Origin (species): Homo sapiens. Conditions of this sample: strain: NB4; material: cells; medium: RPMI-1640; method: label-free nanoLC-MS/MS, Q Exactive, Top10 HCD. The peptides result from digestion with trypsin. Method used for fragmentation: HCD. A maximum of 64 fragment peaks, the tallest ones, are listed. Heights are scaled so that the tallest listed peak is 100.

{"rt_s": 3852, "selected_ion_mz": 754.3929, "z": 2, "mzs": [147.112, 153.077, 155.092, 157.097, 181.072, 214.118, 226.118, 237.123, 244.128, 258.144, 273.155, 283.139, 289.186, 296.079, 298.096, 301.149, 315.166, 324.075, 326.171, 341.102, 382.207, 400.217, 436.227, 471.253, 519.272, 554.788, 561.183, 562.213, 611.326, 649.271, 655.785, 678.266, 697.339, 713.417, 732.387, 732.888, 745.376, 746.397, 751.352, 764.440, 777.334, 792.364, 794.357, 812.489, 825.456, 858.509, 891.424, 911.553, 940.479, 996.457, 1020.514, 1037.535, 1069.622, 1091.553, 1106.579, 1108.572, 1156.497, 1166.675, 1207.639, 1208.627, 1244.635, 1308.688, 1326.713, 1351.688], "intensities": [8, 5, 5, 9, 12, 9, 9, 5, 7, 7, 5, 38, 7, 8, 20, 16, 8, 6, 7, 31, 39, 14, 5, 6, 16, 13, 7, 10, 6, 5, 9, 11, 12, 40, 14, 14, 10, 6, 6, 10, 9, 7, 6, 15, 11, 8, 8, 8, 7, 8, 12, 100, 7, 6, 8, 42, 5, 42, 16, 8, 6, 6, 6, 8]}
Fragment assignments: 147.112 y1 +K; 611.326 y5; 825.456 y7 +TI; 940.479 y8 +D; 1037.535 y9 +P; 519.272 y9++; 1108.572 y10 +A; 554.788 y10++; 1207.639 y11 +V; 1351.688 y13 +GS; 157.097 b1 +(carb)-I; 214.118 b2 +G; 301.149 b3 +S; 400.217 b4 +V; 471.253 b5 +A; 1020.514 y9-NH3; 1091.553 y10-NH3; 283.139 b3-H2O; 382.207 b4-H2O; 273.155 a3; 226.118 internal GSV-H2O; 244.128 internal GSV; 258.144 internal SVA; 315.166 internal GSVA
Likeliest peptide: (carb)-IGSVAPDTINNHVK (prob. 90%)
Molecular formula: C64H106N20O22 | Theoretical neutral mass: 1506.7791 Da | Mass error: -5.2 ppm | Intensity explained: 49% | Taxon: Homo sapiens | Residues the ladder does not order: T8-I9, N10-V13